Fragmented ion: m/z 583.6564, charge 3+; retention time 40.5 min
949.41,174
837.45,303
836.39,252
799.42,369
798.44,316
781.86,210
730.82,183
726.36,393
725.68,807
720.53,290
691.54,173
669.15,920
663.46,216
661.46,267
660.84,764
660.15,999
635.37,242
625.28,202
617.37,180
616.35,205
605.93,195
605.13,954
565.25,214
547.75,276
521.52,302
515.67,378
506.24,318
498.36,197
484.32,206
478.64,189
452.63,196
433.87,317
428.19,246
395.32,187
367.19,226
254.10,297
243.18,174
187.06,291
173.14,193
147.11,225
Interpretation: EGIIQNVEHISTPALK
P(correct): 0.99
Modified residues: none | Backbone bonds with an ion: 10 of 15 | Order taken from the database: E1-G2, H9-I10, S11-T12, P13-L15
Peak assignments:
m/z 147.11: y1
m/z 187.06: b2
m/z 243.18: y2-NH3
m/z 395.32: b4-H2O
m/z 428.19: y4
m/z 433.87: y8++
m/z 484.32: y13+++
m/z 498.36: y9++
m/z 547.75: y10++
m/z 605.13: y11++
m/z 616.35: y6
m/z 661.46: b12++
m/z 669.15: y12++
m/z 725.68: y13++
m/z 781.86: y14++

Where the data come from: Experimental condition: organism: Ruminiclostridium cellulolyticum + Desulfovibrio vulgaris + Methanospirillum hungatei + Methanosaeta concilii; strain: H10 + Hildenborough + JF-1 + GP6; material: cells (quad-culture cell pellet); medium: modified VM medium with 10 g/L cellulose. Protein cleavage by trypsin. The instrument was LTQ Orbitrap Elite, and the fragmentation method was HCD. The fragment scans are low resolution (about ±0.5 m/z).